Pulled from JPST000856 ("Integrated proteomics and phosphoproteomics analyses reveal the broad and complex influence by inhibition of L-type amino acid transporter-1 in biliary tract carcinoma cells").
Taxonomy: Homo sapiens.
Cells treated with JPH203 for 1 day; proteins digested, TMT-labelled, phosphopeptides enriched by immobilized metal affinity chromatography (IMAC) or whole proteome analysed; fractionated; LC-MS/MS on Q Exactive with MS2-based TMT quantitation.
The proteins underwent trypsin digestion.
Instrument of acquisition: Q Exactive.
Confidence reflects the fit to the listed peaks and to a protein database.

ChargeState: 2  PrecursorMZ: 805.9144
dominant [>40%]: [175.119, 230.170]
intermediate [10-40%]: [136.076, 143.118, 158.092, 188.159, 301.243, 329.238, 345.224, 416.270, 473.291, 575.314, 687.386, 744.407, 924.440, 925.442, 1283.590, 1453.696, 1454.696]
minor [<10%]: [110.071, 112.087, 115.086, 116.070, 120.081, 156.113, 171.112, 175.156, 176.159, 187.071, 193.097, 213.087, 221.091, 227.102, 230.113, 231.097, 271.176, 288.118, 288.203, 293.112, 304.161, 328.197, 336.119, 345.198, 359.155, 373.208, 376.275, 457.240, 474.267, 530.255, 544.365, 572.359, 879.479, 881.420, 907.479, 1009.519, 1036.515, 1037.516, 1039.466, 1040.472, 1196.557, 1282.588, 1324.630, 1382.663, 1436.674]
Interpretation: (+229.16)-VSGVDGYETEGIR [very high, 99%]
PTMs: a TMT 6/10/11-plex tag on the N-terminus | Error: -0.5 ppm | Explained intensity: 76% | Bond coverage: 12 of 12 | Protein's organism: Homo sapiens | Observed mass: 1609.814 Da | Residues the ladder does not order: none
Annotation: R-NH3 immonium (112.087), Y immonium (136.076), GI-CO internal (143.118), y1-NH3 (158.092), GI internal (171.112), y1 (175.119), EG internal (187.071), GY-CO internal (193.097), ET-H2O internal (213.087), GY internal (221.091), whole tag (230.170), ET internal (231.097), y2-NH3 (271.176), TEG internal (288.118), y2 (288.203), YE internal (293.112), a1 (301.243), y3-NH3 (328.197), b1 (329.238), DGY internal (336.119), y3 (345.224), SGVD internal (359.155), b2 (416.270), y4-NH3 (457.240), b3 (473.291), y4 (474.267), a4 (544.365), b4 (572.359), y5 (575.314), b5 (687.386), b6 (744.407), a7 (879.479), b7 (907.479), y8 (924.440), y8 isotope (925.442), b8 (1036.515), y9 (1039.466), y12 (1282.588)